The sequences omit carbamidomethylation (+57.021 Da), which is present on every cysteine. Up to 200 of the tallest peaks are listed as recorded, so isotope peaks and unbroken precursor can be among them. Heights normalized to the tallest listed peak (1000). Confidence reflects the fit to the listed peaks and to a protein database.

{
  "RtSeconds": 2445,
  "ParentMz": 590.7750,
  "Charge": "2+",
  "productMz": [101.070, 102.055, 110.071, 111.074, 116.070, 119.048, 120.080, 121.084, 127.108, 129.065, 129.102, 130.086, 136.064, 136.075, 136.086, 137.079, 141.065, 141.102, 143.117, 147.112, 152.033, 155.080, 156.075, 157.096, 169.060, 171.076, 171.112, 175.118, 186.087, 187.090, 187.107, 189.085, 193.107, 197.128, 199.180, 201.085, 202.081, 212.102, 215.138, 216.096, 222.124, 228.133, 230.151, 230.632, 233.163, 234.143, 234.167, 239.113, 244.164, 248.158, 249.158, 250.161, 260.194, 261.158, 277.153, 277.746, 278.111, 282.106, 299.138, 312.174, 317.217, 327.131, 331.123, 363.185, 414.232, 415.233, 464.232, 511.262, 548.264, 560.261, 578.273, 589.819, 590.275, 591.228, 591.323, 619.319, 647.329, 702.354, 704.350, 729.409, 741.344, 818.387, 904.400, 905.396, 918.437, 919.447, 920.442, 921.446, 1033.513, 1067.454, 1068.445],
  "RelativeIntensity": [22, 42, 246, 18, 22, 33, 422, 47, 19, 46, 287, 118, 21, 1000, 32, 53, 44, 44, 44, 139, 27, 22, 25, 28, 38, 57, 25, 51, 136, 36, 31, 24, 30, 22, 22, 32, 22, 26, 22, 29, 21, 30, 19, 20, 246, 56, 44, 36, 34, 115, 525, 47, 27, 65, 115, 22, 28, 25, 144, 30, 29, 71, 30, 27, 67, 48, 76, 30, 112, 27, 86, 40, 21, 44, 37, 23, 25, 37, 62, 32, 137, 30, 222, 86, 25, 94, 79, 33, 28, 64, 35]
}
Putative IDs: {"IYYYNSETK": "90%"}
Molecular formula: C55H77N11O18; Matched intensity: 51%; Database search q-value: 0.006; Neutral mass: 1179.535 Da; Order not shown by the fragments: S6-E7
Assignments:
102.055,imm E
129.102,y1-H2O
130.086,y1-NH3
136.075,imm Y
137.079,imm Y 13C
147.112,y1
202.081,internal NS
230.151,y2-H2O
248.158,y2
249.158,a2
250.161,a2 13C
277.153,b2
278.111,internal YN
299.138,internal YY-CO
327.131,internal YY
331.123,internal NSE
464.232,y4
560.261,y5-H2O
578.273,y5
741.344,y6
904.400,y7
905.396,y7 13C
1067.454,y8

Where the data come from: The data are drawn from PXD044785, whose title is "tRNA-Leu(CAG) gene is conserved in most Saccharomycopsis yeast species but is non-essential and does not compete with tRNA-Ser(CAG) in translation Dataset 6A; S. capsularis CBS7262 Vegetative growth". Taxonomy: Saccharomycopsis capsularis. The sample: strain: CBS7262; material: cells; time: vegetative growth, 3 days; medium: YPD agar. The protease used was trypsin. Tandem mass spectra were obtained on Q Exactive by means of HCD fragmentation.